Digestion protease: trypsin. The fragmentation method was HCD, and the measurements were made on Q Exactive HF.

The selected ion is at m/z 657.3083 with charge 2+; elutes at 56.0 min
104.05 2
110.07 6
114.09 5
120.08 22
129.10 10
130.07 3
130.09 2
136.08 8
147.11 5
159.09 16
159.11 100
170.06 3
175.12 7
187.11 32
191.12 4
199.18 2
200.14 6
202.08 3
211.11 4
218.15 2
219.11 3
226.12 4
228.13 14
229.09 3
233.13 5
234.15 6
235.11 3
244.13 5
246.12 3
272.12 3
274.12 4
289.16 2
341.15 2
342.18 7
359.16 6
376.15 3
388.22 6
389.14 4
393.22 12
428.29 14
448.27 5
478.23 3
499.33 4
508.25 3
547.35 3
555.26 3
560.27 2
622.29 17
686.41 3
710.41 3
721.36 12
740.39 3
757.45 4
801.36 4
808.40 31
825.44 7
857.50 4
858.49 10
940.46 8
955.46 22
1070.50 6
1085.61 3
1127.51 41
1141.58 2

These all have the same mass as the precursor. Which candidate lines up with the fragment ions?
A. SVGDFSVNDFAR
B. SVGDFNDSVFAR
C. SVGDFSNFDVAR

A; SVGDFSVNDFAR. Series b and y, matched ions: 13 for A, 10 for B and 10 for C.

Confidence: near certain
Interpreted peaks: 175.12 y1 | 393.22 y3 | 508.25 y4 | 622.29 y5 | 721.36 y6 | 808.40 y7 | 955.46 y8 | 478.23 y8++ | 1070.50 y9 | 1127.51 y10 | 187.11 b2 | 244.13 b3 | 359.16 b4 | 226.12 b3-H2O | 341.15 b4-H2O | 159.11 a2 | 191.12 internal FA-CO | 219.11 internal FA | 235.11 internal FS | 272.12 internal VGD | 120.08 immonium F